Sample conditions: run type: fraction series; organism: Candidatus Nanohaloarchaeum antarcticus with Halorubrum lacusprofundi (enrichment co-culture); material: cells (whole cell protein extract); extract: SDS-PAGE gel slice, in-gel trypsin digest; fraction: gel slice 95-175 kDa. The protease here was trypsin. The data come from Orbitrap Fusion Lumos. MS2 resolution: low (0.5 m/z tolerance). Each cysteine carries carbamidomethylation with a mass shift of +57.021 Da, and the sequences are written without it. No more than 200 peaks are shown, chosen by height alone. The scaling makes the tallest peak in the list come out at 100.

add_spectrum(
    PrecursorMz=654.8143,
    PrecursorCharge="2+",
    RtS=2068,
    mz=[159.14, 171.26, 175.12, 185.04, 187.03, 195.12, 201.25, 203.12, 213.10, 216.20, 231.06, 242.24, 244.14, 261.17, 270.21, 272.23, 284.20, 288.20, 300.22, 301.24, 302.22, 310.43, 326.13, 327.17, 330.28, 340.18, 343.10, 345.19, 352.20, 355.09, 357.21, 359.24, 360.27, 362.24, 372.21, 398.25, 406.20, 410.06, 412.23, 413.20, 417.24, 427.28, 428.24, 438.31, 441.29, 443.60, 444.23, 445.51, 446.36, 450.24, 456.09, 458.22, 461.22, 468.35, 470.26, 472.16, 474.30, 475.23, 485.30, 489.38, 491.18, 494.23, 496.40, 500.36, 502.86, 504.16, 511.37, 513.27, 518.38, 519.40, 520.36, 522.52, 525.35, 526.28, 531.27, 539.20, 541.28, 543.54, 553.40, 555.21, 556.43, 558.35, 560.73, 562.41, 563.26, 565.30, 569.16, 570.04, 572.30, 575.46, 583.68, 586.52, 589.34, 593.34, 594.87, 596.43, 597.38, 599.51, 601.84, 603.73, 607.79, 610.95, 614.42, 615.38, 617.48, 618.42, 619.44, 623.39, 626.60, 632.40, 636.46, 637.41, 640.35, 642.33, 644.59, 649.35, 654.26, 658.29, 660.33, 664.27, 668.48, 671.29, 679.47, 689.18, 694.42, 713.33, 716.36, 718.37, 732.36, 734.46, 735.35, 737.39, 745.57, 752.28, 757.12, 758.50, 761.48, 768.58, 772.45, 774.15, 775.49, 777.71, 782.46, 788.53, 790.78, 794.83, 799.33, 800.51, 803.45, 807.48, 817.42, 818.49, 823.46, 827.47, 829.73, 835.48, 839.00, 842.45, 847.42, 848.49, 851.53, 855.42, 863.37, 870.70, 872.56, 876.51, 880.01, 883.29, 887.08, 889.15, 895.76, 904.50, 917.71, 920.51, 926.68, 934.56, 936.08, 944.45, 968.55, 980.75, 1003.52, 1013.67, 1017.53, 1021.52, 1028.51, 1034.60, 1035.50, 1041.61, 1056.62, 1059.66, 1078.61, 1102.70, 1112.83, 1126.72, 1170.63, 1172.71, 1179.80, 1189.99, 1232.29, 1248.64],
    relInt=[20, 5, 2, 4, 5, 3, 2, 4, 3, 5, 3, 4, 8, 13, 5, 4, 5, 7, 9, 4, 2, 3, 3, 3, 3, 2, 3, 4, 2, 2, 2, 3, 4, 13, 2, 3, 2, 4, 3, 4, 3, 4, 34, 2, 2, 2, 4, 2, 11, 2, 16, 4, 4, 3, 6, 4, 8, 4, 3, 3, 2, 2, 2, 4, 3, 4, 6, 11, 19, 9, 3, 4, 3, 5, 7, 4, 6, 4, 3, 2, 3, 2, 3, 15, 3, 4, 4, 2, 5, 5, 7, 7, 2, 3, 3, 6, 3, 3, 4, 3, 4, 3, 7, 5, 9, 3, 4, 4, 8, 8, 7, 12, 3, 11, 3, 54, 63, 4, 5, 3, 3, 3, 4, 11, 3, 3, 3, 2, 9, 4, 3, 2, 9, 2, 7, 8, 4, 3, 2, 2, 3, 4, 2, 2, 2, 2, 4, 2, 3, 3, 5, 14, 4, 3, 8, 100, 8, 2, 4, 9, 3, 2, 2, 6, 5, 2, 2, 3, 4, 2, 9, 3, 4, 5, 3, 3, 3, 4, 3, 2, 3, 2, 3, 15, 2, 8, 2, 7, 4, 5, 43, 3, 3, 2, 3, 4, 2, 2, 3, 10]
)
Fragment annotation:
| m/z | ion |
|---|---|
| 261.17 | y2 |
| 362.24 | y3 |
| 562.41 | y5 |
| 649.35 | y6 |
| 835.48 | y7 |
| 1021.52 | y8 |
| 1078.61 | y9 |
| 231.06 | b2 |
| 288.20 | b3 |
| 474.30 | b4 |
| 660.33 | b5 |
| 818.49 | y7-NH3 |
| 1003.52 | y8-H2O |
| 213.10 | b2-H2O |
| 456.09 | b4-H2O |
| 642.33 | b5-H2O |
| 203.12 | a2 |
| 446.36 | a4 |
| 159.14 | W immonium |
| 563.26 | y5+i |
ID: ETGWWSSITNK
ID confidence: confident
Other candidates: none
Molecular formula: C59H85N15O19
Error: -0.4 ppm
Explained intensity: 31%
Bond coverage: 7 of 10
Neutral mass: 1307.614 Da